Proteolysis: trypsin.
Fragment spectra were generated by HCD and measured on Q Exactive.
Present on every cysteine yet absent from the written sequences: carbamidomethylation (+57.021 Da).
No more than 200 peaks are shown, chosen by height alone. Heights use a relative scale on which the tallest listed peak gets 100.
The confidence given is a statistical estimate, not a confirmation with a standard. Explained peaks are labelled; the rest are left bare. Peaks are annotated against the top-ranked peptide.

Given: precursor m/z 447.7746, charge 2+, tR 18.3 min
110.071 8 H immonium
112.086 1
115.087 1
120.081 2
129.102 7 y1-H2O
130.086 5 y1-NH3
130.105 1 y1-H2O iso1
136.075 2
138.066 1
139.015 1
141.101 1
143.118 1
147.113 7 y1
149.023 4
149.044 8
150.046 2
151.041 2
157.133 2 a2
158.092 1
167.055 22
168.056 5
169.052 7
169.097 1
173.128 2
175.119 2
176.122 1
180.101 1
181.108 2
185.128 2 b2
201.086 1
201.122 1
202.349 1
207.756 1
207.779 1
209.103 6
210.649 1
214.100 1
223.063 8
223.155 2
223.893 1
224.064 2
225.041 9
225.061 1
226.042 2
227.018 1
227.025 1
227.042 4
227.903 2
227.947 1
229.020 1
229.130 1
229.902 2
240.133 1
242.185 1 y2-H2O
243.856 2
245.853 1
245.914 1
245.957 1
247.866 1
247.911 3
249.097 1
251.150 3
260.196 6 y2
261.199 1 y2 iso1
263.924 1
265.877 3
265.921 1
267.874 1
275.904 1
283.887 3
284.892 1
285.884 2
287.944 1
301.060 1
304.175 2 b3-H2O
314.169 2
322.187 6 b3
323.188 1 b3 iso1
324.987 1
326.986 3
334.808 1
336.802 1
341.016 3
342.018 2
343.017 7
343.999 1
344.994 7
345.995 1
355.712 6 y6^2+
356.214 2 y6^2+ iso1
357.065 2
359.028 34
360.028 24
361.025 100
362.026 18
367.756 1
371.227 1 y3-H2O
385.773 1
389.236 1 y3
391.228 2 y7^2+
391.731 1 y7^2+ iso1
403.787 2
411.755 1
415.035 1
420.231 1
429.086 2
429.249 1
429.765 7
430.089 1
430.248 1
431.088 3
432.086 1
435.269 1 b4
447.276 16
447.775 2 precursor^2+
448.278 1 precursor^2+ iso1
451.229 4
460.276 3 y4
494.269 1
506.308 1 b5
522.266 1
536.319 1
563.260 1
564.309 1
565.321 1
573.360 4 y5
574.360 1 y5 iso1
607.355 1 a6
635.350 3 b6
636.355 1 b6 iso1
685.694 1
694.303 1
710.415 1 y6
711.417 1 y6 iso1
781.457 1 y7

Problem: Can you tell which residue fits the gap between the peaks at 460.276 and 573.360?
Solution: That is a gap of 113.084, so it matches leucine or isoleucine (L/I) (residue mass 113.084).

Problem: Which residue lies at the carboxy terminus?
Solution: K (lysine).

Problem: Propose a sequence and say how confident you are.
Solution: LAHLAEIK
Certainty: 99%
Close rivals: none

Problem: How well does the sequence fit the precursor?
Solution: Error in ppm: +1.3 (calculated m/z 447.7740).

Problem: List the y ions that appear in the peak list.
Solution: y1, y2, y3, y4, y5, y6 and y7.